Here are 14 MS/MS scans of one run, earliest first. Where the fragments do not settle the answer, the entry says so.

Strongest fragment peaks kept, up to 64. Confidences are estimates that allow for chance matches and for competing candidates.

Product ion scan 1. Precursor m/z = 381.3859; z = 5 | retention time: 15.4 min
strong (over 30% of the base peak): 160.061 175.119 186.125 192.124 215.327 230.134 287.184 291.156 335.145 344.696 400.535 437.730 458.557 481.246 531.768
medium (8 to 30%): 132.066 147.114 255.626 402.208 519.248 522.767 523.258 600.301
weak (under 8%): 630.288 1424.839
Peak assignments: 175.119 is y1 | 287.184 is y4++ | 344.696 is y5++ | 230.134 is y5+++ | 402.208 is y6++ | 437.730 is y7++ | 481.246 is y8++ | 531.768 is y9++ | 600.301 is y10++ | 400.535 is y10+++ | 458.557 is y12+++ | 186.125 is b2 | 522.767 is y9-H2O++ | 523.258 is y9-NH3++
Likeliest peptide: GKDQTSSHTSADDKNRR
Probability correct: 0.99

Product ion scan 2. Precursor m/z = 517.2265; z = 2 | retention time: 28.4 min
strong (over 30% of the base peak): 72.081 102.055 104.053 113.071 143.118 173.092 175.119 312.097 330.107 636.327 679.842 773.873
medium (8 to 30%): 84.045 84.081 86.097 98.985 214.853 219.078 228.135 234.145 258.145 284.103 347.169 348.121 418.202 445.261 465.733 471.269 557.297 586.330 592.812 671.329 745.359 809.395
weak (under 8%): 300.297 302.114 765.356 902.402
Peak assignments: none
Likeliest peptide: no confident match

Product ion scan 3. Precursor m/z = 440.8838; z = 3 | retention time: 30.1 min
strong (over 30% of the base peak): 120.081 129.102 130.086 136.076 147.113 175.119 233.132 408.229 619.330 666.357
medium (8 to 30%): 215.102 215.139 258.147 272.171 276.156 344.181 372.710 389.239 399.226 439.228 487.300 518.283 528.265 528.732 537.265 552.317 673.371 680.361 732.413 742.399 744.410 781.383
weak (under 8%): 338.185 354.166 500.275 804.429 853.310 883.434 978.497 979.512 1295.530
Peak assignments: none
Likeliest peptide: unassigned

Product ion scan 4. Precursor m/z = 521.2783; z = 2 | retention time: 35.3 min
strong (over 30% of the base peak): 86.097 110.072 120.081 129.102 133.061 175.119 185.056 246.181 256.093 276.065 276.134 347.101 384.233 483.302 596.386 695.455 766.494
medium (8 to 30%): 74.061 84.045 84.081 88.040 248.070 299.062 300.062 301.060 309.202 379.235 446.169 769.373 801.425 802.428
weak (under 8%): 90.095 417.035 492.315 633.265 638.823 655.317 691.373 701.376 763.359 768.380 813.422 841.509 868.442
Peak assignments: none
Likeliest peptide: not identified

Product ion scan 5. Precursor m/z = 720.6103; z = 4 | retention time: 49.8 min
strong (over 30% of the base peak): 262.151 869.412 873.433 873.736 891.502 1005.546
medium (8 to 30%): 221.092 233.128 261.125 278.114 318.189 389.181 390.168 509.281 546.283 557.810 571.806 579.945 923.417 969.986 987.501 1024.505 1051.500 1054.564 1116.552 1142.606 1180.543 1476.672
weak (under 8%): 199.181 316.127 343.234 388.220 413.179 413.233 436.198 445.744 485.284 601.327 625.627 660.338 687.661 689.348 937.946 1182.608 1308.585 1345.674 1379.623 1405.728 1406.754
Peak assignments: 262.151 is y2 | 546.283 is y10++ | 869.412 is y16++ | 579.945 is y16+++ | 937.946 is y17++ | 625.627 is y17+++ | 1005.546 is b9 | 1142.606 is b10 | 571.806 is b10++ | 873.433 is b24+++ | 221.092 is internal YG | 389.181 is internal GFPS
Likeliest peptide: QRQPPLLGDHPAEYGEGR[Methyl]GFPSVDSR
Probability correct: 0.60

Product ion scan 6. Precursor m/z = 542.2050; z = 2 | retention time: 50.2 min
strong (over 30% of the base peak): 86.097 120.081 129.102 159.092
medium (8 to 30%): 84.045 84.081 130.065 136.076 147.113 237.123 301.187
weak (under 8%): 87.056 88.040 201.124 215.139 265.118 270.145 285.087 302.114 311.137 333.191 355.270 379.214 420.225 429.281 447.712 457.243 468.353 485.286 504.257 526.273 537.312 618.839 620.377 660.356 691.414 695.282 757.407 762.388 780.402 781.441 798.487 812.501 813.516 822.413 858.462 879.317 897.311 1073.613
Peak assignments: none
Likeliest peptide: unassigned

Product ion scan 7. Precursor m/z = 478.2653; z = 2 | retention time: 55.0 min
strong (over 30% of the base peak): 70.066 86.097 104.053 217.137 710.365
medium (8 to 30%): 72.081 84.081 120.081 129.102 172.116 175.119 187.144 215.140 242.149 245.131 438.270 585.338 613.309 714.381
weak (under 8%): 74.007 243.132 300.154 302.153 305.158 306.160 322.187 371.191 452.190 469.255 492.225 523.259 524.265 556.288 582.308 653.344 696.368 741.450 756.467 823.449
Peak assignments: 175.119 is y1 | 585.338 is y5 | 243.132 is b2 | 371.191 is b3 | 613.309 is b5 | 710.365 is b6 | 696.368 is y6-NH3 | 215.140 is a2 | 469.255 is p-H2O++ | 70.066 is P immonium | 86.097 is L/I immonium
Likeliest peptide: IEQELPAR
Probability correct: 0.40
Further peaks fit a co-eluting peptide: MLGALYMR, 2+, precursor 477.75. Ions: 245.131 is b2 | 302.153 is b3 | 306.160 is y2 | 582.308 is y4 | 653.344 is y5 | 823.449 is y7

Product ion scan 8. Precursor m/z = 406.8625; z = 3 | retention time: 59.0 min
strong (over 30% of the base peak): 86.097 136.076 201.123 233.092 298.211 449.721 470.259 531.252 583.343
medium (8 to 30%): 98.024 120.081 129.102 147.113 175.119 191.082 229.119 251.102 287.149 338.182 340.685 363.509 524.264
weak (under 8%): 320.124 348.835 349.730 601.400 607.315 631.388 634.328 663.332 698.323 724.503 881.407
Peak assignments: none
Likeliest peptide: unknown

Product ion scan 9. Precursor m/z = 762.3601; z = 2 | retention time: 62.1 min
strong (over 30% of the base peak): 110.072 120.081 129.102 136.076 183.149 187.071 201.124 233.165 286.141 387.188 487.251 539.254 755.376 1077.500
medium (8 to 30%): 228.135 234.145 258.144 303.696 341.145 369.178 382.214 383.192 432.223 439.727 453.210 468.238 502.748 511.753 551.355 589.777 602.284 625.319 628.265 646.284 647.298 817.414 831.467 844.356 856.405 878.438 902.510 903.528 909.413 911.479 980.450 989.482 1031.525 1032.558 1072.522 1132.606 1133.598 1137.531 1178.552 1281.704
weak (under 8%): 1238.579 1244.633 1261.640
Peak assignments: none
Likeliest peptide: unknown

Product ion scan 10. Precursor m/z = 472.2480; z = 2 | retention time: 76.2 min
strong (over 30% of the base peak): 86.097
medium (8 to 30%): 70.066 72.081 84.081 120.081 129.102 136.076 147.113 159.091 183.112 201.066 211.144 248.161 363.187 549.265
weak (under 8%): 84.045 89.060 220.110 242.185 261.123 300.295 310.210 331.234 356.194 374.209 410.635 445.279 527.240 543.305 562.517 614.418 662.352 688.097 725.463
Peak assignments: 147.113 is y1 | 248.161 is y2 | 363.187 is y3 | 549.265 is y4 | 662.352 is y5 | 129.102 is y1-H2O | 84.045 is a1 | 183.112 is a2 | 72.081 is V immonium | 84.081 is K-NH3 immonium | 86.097 is L/I immonium | 159.091 is W immonium
Likeliest peptide: [Gln->pyro-Glu]-QVALWDTK
Probability correct: 0.90

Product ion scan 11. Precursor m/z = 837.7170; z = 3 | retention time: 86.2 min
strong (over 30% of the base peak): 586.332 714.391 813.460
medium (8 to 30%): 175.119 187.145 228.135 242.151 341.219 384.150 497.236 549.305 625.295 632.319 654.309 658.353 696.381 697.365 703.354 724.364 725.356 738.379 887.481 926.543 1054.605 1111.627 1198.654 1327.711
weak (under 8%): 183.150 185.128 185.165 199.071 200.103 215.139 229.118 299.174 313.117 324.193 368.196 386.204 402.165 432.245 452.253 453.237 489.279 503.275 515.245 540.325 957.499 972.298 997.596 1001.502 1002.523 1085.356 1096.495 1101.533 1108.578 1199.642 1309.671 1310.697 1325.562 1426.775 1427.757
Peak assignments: none
Likeliest peptide: unknown

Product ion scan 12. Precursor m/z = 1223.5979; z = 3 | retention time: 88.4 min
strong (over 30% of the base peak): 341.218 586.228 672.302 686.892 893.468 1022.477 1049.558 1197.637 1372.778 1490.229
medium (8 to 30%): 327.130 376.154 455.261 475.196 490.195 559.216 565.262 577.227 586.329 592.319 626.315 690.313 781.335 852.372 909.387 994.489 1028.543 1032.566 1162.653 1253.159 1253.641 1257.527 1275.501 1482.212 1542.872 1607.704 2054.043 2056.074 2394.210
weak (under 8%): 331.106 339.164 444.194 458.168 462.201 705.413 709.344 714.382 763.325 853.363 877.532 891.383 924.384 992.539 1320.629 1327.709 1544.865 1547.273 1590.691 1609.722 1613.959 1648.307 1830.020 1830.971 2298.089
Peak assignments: 341.218 is y3 | 455.261 is y4 | 592.319 is y5 | 705.413 is y6 | 893.468 is y8 | 992.539 is y9 | 1049.558 is y10 | 1162.653 is y11 | 1372.778 is y13 | 686.892 is y13++ | 1542.872 is y15 | 1830.020 is y18 | 2056.074 is y20 | 1028.543 is y20++ | 2394.210 is y24 | 1197.637 is y24++ | 1490.229 is y29++ | 376.154 is b3 | 490.195 is b5 | 577.227 is b6 | 690.313 is b7 | 1253.159 is y25-NH3++ | 559.216 is b6-H2O | 626.315 is b7-CH4SO | 672.302 is b7-H2O | 1257.527 is b12-H2O | 462.201 is a5 | 327.130 is internal PND | 339.164 is internal PGPS | 458.168 is internal PNDM | 565.262 is internal PGPSPE | 586.228 is internal PNDMQ
Likeliest peptide: DLM[Oxidation]GGSLPNDMQPGPSPESEAGLPLLGVGMIHNPPK
Probability correct: 0.90

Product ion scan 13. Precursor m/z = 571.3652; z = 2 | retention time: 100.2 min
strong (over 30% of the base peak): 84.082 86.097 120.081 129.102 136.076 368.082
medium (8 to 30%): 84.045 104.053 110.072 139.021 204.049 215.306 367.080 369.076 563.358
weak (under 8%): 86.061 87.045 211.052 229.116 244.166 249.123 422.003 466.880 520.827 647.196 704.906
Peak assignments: none
Likeliest peptide: none found

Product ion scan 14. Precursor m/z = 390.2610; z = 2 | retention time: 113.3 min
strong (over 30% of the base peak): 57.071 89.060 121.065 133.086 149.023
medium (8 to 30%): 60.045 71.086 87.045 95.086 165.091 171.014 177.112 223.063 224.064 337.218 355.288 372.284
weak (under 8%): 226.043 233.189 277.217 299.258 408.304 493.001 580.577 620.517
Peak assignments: none
Likeliest peptide: no confident match

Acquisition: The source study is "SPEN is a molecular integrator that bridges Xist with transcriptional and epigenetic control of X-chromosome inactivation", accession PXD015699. Biological source: Mus musculus. Recorded for this sample: material: nuclear extract; extract: GFP-trap immunoprecipitate. Digestion protease: trypsin. Setup: Q Exactive HF-X, HCD.